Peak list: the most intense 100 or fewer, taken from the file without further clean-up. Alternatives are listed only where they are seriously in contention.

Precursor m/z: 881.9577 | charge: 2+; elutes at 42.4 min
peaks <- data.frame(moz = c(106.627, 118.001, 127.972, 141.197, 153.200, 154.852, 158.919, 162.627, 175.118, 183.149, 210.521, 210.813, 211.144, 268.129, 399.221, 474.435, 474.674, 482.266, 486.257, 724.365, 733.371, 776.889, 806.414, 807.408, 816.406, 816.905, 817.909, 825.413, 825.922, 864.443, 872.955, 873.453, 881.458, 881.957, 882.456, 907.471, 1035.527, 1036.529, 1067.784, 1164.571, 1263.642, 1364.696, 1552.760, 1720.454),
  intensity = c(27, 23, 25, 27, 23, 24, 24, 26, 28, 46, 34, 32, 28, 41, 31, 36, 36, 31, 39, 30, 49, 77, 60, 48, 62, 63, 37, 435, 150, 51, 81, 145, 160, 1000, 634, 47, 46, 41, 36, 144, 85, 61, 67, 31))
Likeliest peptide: IPSTTVEQTQNNFRK (0.99)
Modified residues: none
Formula: C75H123N23O26
Calculated monoisotopic mass: 1761.9010 Da
Precursor mass error: -0.1 ppm
Share of listed intensity explained: 82%
Bond coverage: 9 of 14
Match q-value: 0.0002
Organism: Marchantia polymorpha
Precursor neutral mass: 1761.901 Da
What each peak is:
183.149  a2
211.144  b2
399.221  b4
482.266  b5-H2O
486.257  int PSTTV
724.365  y12-H2O(2+)
733.371  y12(2+)
776.889  y13(2+)
806.414  y6
816.406  y14-H2O(2+)
816.905  y14-H2O(2+) 13C
825.413  y14(2+)
825.922  y14(2+) 13C
872.955  parent-H2O(2+)
873.453  parent-NH3(2+)
881.957  parent(2+)
882.456  parent(2+) 13C
907.471  y7
1035.527  y8
1036.529  y8 13C
1164.571  y9
1263.642  y10
1364.696  y11
1552.760  y13

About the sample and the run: The sample was prepared from Marchantia polymorpha. The protease here was trypsin. Mass spectrometer Q Exactive Plus, fragmentation HCD.